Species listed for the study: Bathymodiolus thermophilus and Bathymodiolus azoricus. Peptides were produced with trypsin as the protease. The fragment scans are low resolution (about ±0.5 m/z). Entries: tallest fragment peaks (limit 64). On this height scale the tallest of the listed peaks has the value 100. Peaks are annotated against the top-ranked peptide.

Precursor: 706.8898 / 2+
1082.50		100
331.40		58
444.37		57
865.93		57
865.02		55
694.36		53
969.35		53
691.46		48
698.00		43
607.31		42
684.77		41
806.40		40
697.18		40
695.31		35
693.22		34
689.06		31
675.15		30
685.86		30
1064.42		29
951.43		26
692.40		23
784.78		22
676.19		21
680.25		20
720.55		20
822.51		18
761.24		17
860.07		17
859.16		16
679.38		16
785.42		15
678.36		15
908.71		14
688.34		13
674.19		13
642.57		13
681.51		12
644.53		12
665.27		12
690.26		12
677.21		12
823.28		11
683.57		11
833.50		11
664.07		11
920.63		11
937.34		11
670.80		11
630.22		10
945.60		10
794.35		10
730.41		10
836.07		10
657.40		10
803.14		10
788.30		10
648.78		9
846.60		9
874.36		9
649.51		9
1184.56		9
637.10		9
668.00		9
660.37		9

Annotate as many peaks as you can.
y3 331.40
y4 444.37
y5 607.31
y6 720.55
y7 833.50
y8 920.63
y10 1184.56
b6 693.22
b7 806.40
b8 969.35
b9 1082.50
b7-H2O 788.30
b8-H2O 951.43
prec-H2O++ 698.00

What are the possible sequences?
LDYTSLLYIPSK [0.99]

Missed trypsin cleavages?
No missed cleavages.